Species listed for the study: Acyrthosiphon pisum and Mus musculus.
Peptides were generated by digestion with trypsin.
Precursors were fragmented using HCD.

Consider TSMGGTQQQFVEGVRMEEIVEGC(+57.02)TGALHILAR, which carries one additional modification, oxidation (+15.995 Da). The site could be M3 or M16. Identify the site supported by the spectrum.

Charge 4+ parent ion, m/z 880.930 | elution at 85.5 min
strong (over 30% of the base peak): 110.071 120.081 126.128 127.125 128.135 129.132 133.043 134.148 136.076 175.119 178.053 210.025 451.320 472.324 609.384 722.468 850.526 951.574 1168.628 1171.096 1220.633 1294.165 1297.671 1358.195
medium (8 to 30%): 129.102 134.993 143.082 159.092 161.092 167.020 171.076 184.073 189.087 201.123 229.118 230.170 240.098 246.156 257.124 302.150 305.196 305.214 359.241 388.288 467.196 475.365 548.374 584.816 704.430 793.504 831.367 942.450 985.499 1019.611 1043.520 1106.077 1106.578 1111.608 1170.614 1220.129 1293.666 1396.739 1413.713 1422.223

Putting the modification on M3 matches y28+++ at 1043.520, y22++ at 1220.129 and y23++ at 1293.666; putting it on M16 does not. Modified at M3: TSM(+15.99)GGTQQQFVEGVRMEEIVEGC(+57.02)TGALHILAR.

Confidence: confident
Peak assignments: 110.071 -> imm H, 120.081 -> imm F, 133.043 -> imm C(cam), 161.092 -> a2, 171.076 -> b2-H2O, 175.119 -> y1, 189.087 -> b2, 201.123 -> int. VE-CO, 229.118 -> int. VE, 246.156 -> y2, 257.124 -> int. QQ, 305.196 -> y5++, 359.241 -> y3, 472.324 -> y4, 584.816 -> y11++, 609.384 -> y5, 722.468 -> y6, 793.504 -> y7, 850.526 -> y8, 951.574 -> y9, 1043.520 -> y28+++, 1106.077 -> y20++, 1106.578 -> y20++ iso1, 1111.608 -> y10, 1168.628 -> y11, 1220.129 -> y22++, 1220.633 -> y22++ iso1, 1293.666 -> y23++, 1297.671 -> y12, 1396.739 -> y13